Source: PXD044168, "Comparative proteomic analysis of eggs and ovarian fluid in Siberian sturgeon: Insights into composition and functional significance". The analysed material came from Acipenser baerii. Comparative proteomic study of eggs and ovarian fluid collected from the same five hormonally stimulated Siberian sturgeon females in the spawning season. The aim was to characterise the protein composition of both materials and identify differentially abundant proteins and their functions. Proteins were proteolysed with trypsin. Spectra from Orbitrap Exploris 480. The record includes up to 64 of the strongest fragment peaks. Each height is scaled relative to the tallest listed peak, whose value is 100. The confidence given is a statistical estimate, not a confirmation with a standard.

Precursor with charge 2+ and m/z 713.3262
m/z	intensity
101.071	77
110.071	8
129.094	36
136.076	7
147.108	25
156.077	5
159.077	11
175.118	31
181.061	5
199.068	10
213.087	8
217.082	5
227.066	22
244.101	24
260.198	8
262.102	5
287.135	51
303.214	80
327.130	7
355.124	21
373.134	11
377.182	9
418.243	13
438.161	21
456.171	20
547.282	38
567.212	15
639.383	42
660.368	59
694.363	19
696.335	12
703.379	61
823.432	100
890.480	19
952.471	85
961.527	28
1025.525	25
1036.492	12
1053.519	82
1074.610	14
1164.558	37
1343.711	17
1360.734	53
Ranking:
  EDQTEYIEDKR	99%
Precursor error: -2.9 ppm
Explained intensity: 57%
Backbone bonds with an ion: 8 of 10
Neutral mass: 1424.638 Da
Order not shown by the fragments: E1-Q3
Annotation: 101.071 -> Q immonium; 136.076 -> Y immonium; 175.118 -> y1; 217.082 -> a2; 227.066 -> b2-H2O; 303.214 -> y2; 355.124 -> b3-H2O; 373.134 -> b3; 418.243 -> y3; 456.171 -> b4-H2O; 547.282 -> y4; 660.368 -> y5; 823.432 -> y6; 952.471 -> y7; 1036.492 -> y8-NH3; 1053.519 -> y8; 1164.558 -> y9-NH3